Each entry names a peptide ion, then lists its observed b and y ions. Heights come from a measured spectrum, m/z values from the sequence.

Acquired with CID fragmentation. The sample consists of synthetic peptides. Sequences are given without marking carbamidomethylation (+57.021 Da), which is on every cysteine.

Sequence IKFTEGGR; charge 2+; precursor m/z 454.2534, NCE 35
666.321; 1000 y6
397.711; 233 y7++
242.186; 165 b2
519.252; 161 y5
389.255; 83 b3
289.162; 55 y3
418.204; 37 y4
619.345; 29 b5
794.416; 10 y7
490.302; 9 b4
175.119; 6 y1
333.664; 4 y6++
733.388; 4 b7
232.140; 3 y2
676.366; 3 b6
367.198; 1 b7++
310.176; 1 b5++
260.130; 1 y5++

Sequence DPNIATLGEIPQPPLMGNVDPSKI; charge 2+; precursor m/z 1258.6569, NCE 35
1024.531; 1000 b10
911.447; 366 b9
1267.672; 359 y12
725.383; 151 b7
829.441; 98 y8
444.282; 79 y4
960.482; 74 y9
1201.143; 73 y23++
559.309; 53 y5
1152.617; 48 y22++
772.420; 45 y7
782.404; 42 b8
511.251; 35 b5
1073.566; 34 y10
612.299; 34 b6
1170.619; 33 y11
1121.584; 30 b11
1249.642; 20 b12
440.214; 17 b4
698.369; 17 y13++
658.377; 16 y6
803.437; 12 y15++
1095.596; 9 y21++
896.469; 5 y17++
634.339; 4 y12++

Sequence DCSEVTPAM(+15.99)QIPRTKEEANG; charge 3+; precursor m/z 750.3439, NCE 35
829.912; 1000 y15++
779.388; 798 y14++
987.483; 557 y18++
879.446; 496 y16++
692.256; 366 b6
943.967; 192 y17++
591.208; 178 b5
647.299; 112 y6
492.139; 86 b4
695.343; 69 y12++
276.065; 60 b2
501.254; 46 y9++
519.205; 34 y5
1001.501; 34 y9
363.097; 33 b3
730.862; 29 y13++
994.956; 24 b17++
801.866; 22 b14++
865.914; 21 b15++
324.153; 21 y6++
1114.585; 19 y10
930.435; 19 b16++
904.448; 16 y8
1067.499; 16 y19++
1007.381; 14 b9
860.345; 14 b8
789.308; 11 b7
1135.439; 10 b10
390.162; 8 y4
1087.496; 7 b19++
261.119; 7 y3
1242.644; 4 y11
1248.524; 3 b11
1389.679; 2 y12

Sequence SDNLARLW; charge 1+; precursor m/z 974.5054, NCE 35
772.446; 1000 y6
657.331; 150 b6
770.416; 71 b7
658.404; 22 y5
501.230; 16 b5
430.193; 12 b4
545.319; 10 y4
474.282; 8 y3
317.109; 7 b3
887.473; 4 y7
318.181; 3 y2

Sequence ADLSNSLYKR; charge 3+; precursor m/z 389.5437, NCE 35
490.780; 1000 y8++
434.238; 309 y7++
187.071; 109 b2
548.293; 104 y9++
390.722; 32 y6++
300.155; 27 b3
333.700; 12 y5++
466.277; 9 y3
579.361; 4 y4
175.119; 3 y1
233.642; 2 y3++
290.184; 2 y4++
303.214; 2 y2
666.393; 1 y5
501.230; 1 b5
152.111; 1 y2++
780.436; 1 y6
588.262; 1 b6
701.346; 1 b7

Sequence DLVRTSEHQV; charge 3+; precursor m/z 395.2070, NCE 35
478.251; 1000 y8++
229.118; 100 b2
428.717; 78 y7++
512.246; 20 y4
469.738; 20 b8++
533.767; 17 b9++
534.793; 14 y9++
328.187; 13 b3
336.687; 10 b6++
350.667; 7 y6++
484.288; 7 b4
599.278; 5 y5
300.143; 4 y5++
242.648; 3 b4++
293.171; 3 b5++
246.145; 2 y2
672.367; 2 b6
700.326; 2 y6
401.209; 2 b7++
118.086; 2 y1
256.627; 1 y4++
585.336; 1 b5
192.106; 1 y3++
801.410; 1 b7
938.469; 1 b8
856.427; 1 y7

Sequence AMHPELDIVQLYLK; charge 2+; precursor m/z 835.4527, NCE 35
1330.762; 1000 y11
734.414; 470 y12++
340.144; 195 b3
665.884; 94 y11++
1233.709; 70 y10
876.555; 68 y7
1134.561; 68 b10
991.582; 65 y8
1247.645; 64 b11
907.434; 63 b8
1104.666; 58 y9
624.326; 52 b11++
794.350; 47 b7
1410.709; 46 b12
763.471; 45 y6
664.403; 41 y5
1006.503; 37 b9
679.323; 35 b6
1523.793; 33 b13
567.784; 28 b10++
536.344; 27 y4
799.934; 26 y13++
423.260; 23 y3
566.239; 22 b5
705.858; 17 b12++
762.400; 16 b13++
503.755; 14 b9++
1467.821; 9 y12
617.358; 8 y10++
260.197; 7 y2
437.197; 5 b4
496.295; 1 y8++

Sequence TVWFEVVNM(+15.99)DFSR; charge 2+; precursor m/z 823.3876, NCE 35
723.330; 1000 y11++
785.325; 788 y6
884.393; 562 y7
983.461; 366 y8
524.246; 260 y4
1112.504; 242 y9
762.382; 217 b6
861.451; 202 b7
1259.573; 198 y10
1122.529; 169 b9
671.282; 165 y5
1384.624; 140 b11
663.314; 118 b5
387.203; 78 b3
409.219; 74 y3
534.271; 70 b4
262.151; 67 y2
1237.556; 55 b10
1445.652; 55 y11
975.493; 52 b8
1471.656; 43 b12
630.290; 16 y10++
772.864; 13 y12++
556.756; 8 y9++
492.234; 3 y8++
393.166; 2 y6++

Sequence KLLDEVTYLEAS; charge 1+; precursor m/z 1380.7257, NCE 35
1275.683; 1000 b11
1204.646; 786 b10
1075.603; 626 b9
962.519; 388 b8
698.408; 135 b6
799.456; 96 b7
599.340; 28 b5
470.297; 24 b4
911.436; 19 y8
782.393; 9 y7
683.325; 6 y6
582.277; 5 y5
1252.631; 5 y11
1139.547; 3 y10
1026.463; 2 y9
419.214; 1 y4

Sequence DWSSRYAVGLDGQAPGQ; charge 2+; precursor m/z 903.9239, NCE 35
830.889; 1000 b16++
846.410; 605 y16++
842.400; 493 y9
965.448; 447 b8
866.379; 366 b7
1506.697; 342 b14
1135.553; 293 b10
1435.660; 173 b13
301.151; 133 y3
795.342; 132 b6
672.295; 119 y7
941.469; 103 y10
1022.469; 99 b9
785.379; 96 y8
632.279; 92 b5
1250.580; 90 b11
372.188; 86 y4
802.379; 83 b15++
1307.601; 83 b12
1175.569; 82 y12
753.852; 74 b14++
1012.506; 72 y11
753.371; 72 y15++
718.334; 65 b13++
709.855; 54 y14++
557.268; 54 y6
1660.771; 40 b16
666.339; 36 y13++
568.280; 36 b10++
500.246; 35 y5
302.114; 30 b2
1331.670; 28 y13
1505.734; 26 y15
1418.702; 21 y14
389.146; 16 b3
654.304; 15 b12++
483.227; 13 b8++
476.178; 12 b4
1603.750; 11 b15
1691.814; 4 y16

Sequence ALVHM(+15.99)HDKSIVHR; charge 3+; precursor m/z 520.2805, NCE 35
687.857; 1000 y11++
638.322; 921 y10++
474.740; 607 b8++
611.362; 501 y5
411.246; 367 y3
496.275; 310 y8++
692.861; 271 b12++
569.793; 266 y9++
427.746; 187 y7++
370.232; 186 y6++
185.128; 155 b2
739.457; 125 y6
820.377; 125 b7
624.332; 104 b11++
175.119; 104 y1
574.798; 98 b10++
421.256; 96 b4
705.350; 80 b6
410.692; 65 b7++
568.291; 58 b5
312.178; 55 y2
284.197; 50 b3
284.649; 50 b5++
744.399; 29 y12++
211.132; 25 b4++
353.179; 25 b6++
854.484; 25 y7
524.330; 21 y4
206.127; 18 y3++
991.543; 17 y8
948.472; 12 b8
306.185; 9 y5++
1247.656; 8 b11
1138.579; 6 y9
518.256; 3 b9++
1148.588; 2 b10

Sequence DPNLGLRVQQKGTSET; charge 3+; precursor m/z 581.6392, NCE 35
652.352; 1000 y12++
708.894; 339 y13++
440.214; 222 b4
766.421; 181 b7
765.915; 162 y14++
812.426; 107 b15++
327.130; 97 b3
623.841; 72 y11++
567.299; 61 y10++
497.235; 49 b5
497.277; 49 b9++
213.087; 36 b2
561.307; 34 b10++
747.905; 30 b14++
750.363; 24 y7
610.320; 22 b6
704.389; 22 b13++
383.714; 21 b7++
878.421; 12 y8
433.248; 12 b8++
489.249; 12 y9++
622.304; 12 y6
977.490; 11 y9
625.354; 8 b11++
494.209; 7 y5
439.714; 6 y8++
814.442; 6 y15++
865.489; 6 b8
993.548; 6 b9
1121.606; 5 b10
336.140; 3 y3
249.108; 3 y2
437.188; 1 y4